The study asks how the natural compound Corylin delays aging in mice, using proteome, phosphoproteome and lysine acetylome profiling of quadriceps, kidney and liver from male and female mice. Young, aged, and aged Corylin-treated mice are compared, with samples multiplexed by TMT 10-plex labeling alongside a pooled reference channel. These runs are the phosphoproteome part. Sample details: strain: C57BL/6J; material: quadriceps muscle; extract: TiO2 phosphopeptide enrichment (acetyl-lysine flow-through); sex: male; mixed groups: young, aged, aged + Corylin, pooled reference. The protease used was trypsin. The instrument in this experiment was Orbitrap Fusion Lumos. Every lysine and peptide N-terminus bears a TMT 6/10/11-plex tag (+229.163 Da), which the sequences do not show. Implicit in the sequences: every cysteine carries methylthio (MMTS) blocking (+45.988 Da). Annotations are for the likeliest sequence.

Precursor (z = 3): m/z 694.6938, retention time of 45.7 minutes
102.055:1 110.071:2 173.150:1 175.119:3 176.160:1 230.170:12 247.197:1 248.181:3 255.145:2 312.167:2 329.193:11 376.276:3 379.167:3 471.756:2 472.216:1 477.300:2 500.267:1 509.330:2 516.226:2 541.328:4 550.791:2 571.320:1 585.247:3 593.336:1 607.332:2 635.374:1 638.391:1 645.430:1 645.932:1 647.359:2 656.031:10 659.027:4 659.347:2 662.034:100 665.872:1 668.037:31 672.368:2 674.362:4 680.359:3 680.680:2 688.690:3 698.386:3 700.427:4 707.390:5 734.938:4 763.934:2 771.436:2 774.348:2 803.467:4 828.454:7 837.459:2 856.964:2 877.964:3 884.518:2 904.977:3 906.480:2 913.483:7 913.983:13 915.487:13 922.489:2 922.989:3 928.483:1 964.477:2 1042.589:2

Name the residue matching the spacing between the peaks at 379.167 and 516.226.
The distance between the peaks is 137.059, which fits the residue mass of histidine (H), 137.059.

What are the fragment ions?
175.119 is y1, 329.193 is y3, 571.320 is y5, 672.368 is y6, 771.436 is y7, 884.518 is y8, 1042.589 is y10, 700.427 is y11++, 379.167 is b1, 516.226 is b2, 255.145 is y2-NH3, 312.167 is y3-NH3, 734.938 is y12-H3PO4++, 803.467 is y13-H3PO4++, 585.247 is b3-H3PO4, 471.756 is b4-H3PO4++, 500.267 is b5-H3PO4++, 550.791 is b6-H3PO4++, 607.332 is b7-H3PO4++, 707.390 is b9-H3PO4++, 763.934 is b10-H3PO4++, 828.454 is b11-H3PO4++, 856.964 is b12-H3PO4++, 662.034 is parent-H3PO4+++, 688.690 is parent-H2O+++, 102.055 is Imm-E, 110.071 is Imm-H, 230.170 is intact tag

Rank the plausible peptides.
CHS[+79.9663]KGTIVTIEGPR
Assignment confidence: very strong

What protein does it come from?
S-methyl-5'-thioadenosine phosphorylase (Mtap, Q9CQ65), residues 163 to 176.

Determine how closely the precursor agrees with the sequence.
Against the calculated m/z of 694.6929, the error is +1.3 ppm.